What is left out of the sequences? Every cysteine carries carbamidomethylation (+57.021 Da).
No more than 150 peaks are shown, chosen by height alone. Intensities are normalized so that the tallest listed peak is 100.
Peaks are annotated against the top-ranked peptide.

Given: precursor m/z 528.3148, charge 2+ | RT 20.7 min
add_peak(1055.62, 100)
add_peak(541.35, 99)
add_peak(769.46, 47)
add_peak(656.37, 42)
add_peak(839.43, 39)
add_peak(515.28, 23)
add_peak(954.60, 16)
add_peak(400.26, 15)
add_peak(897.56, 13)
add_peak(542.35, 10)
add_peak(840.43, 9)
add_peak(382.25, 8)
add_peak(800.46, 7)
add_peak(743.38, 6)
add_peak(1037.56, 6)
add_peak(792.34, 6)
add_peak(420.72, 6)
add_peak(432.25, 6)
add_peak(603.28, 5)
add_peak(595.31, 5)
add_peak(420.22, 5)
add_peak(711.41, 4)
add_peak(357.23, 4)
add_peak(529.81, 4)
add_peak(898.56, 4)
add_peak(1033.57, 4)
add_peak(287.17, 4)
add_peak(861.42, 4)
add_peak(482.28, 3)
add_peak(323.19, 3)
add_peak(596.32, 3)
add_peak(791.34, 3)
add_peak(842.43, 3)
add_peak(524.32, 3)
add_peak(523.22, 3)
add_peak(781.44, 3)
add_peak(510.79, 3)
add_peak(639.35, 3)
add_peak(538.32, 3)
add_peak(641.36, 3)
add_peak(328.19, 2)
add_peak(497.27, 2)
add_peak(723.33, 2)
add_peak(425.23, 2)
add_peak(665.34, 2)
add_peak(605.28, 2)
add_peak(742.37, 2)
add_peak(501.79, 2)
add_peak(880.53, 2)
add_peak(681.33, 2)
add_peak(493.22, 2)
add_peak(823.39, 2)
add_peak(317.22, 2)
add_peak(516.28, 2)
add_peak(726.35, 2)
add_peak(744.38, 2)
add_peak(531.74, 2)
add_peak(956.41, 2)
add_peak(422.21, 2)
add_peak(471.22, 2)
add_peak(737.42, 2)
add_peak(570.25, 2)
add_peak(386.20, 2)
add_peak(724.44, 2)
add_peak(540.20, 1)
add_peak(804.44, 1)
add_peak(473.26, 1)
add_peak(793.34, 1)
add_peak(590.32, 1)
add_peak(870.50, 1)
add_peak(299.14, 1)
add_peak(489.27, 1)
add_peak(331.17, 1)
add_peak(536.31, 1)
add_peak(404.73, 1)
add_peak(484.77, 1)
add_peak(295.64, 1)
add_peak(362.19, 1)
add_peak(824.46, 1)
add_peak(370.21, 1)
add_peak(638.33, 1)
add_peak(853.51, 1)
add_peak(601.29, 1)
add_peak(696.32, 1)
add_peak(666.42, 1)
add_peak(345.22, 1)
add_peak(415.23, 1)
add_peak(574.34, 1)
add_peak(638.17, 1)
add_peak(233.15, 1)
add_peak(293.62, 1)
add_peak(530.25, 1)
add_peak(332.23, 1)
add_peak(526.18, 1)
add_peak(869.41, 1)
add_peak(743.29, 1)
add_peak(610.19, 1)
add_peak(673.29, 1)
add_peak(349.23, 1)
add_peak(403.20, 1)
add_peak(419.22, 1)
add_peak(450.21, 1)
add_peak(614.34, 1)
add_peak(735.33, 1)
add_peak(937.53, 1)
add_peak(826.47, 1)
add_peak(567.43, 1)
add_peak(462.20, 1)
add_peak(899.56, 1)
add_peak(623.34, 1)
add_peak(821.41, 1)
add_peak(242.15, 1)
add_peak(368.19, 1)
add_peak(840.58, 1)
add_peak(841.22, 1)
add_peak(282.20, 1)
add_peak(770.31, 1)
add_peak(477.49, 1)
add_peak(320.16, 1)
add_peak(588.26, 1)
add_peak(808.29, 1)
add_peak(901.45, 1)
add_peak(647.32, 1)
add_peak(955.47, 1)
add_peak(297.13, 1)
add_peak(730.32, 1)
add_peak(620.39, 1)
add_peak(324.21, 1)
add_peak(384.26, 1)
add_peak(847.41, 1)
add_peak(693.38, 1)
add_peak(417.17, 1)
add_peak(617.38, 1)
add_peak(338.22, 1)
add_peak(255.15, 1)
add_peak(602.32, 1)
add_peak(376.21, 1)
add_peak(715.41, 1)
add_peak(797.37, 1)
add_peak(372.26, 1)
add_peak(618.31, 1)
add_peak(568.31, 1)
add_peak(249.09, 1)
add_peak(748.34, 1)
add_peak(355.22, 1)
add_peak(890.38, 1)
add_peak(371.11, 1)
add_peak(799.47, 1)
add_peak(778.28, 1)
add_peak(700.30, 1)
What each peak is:
345.22: y3
541.35: y5
656.37: y6
769.46: y7
897.56: y8
287.17: b3
400.26: b4
515.28: b5
711.41: b7
524.32: y5-NH3
639.35: y6-NH3
880.53: y8-NH3
382.25: b4-H2O
497.27: b5-H2O
595.31: b6-NH3
372.26: a4
1055.62: precursor
516.28: b5 iso1
542.35: y5 iso1
596.32: b6-NH3 iso1
898.56: y8 iso1
899.56: y8 iso2
First choice: TGKLDPVIGR
Assignment confidence: confident
Mods: none | Calculated mass: 1054.6135 Da | Matched intensity: 59% | Bonds covered: 5 of 9 | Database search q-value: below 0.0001 | Measured neutral mass: 1054.615 Da | Order not shown by the fragments: T1-G2, P6-V7, I8-R10

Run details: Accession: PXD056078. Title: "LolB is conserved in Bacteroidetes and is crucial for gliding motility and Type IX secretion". Sample species: Flavobacterium johnsoniae. Cleavage enzyme: trypsin. Note that the instrument was timsTOF Pro.